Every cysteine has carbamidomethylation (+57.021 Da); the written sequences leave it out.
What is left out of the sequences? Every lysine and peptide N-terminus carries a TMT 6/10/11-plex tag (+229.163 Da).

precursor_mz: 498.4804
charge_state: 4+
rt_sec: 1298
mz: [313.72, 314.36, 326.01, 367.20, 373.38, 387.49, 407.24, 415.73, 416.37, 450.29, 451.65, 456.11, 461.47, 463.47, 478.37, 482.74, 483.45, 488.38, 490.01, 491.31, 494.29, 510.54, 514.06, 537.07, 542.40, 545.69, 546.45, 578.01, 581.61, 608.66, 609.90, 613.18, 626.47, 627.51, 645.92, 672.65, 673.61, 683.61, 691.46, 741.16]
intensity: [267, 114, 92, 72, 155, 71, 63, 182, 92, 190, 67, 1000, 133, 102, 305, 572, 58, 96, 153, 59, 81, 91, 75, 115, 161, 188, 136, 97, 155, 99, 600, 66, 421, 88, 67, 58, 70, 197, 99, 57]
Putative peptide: HSGDFGADAQGAM[Oxidation]SK + a calcium ion in place of two protons (+37.947 Da) (site open) (90%)
Protein match: Myoglobin (Mb, P04247)
Residues: 120-134
Protein's organism: Mus musculus
Assigned peaks: 463.47 -> y2, 581.61 -> y9^2, 609.90 -> y10^2, 683.61 -> y11^2, 741.16 -> y12^2, 367.20 -> b1, 626.47 -> b4, 387.49 -> b5^2, 415.73 -> b6^2, 451.65 -> b7^2, 691.46 -> b12^2, 483.45 -> a3

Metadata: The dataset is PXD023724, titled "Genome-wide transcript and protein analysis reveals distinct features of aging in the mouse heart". In terms of species, the sample is from Mus musculus. Sample conditions: strain: Diversity Outbred; material: heart; mixed in run: 10 mice of ages 6, 12 and 18 months, both sexes. Proteins were subjected to digestion with trypsin. Spectra were recorded on Orbitrap Fusion using CID fragmentation. Fragments were measured at unit resolution, so match them within 0.5 m/z.